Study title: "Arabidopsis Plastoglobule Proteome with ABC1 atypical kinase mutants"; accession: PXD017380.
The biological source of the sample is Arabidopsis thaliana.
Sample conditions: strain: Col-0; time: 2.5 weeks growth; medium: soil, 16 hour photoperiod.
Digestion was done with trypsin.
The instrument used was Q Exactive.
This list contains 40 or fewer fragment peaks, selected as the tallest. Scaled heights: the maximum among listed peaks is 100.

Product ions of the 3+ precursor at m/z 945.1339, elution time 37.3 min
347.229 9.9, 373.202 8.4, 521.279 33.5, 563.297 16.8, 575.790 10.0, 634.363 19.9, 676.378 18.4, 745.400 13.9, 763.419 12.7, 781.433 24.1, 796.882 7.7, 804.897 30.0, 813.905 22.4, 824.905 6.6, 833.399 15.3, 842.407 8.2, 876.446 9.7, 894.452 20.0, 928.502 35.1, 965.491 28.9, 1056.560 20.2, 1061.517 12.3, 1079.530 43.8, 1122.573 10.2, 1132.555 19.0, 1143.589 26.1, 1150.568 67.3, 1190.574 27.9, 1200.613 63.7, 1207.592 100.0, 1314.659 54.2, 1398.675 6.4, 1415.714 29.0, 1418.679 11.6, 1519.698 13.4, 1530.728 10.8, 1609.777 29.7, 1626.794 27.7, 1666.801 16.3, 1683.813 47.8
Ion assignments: y3 +TVK (347.23), y4 +C[+71.0371] (521.28), y5 +I (634.36), y6 +F (781.43), y7 +F (928.50), y8 +Q (1056.56), y9 +S (1143.59), y10 +G (1200.61), y11 +N (1314.66), y12 +T (1415.71), y14 +PN (1626.79), y14++ (813.91), y15 +G (1683.81), y15++ (842.41), b6 (563.30), b7 +L (676.38), b8 +S (763.42), b9 +M (894.45), b10 +A (965.49), b11 +N (1079.53), b12 +A (1150.57), b12++ (575.79), b13 +G (1207.59), b15 +PN (1418.68), y12-NH3 (1398.68), y14-NH3 (1609.78), y14-H2O++ (804.90), y15-NH3 (1666.80), y15-H2O++ (833.40), b8-H2O (745.40), b8-H2O++ (373.20), b9-H2O (876.45), b11-H2O (1061.52), b12-H2O (1132.56), b13-NH3 (1190.57), a12 (1122.57)
Candidates, best first:
- HTGPGILSMANAGPNTNGSQFFIC[+71.0371]TVK: high, 90%
PTMs: propionamide on C24
Calculated monoisotopic mass: 2832.3687 Da
Mass error: +3.9 ppm
Matched intensity: 96%
Bonds covered: 18 of 26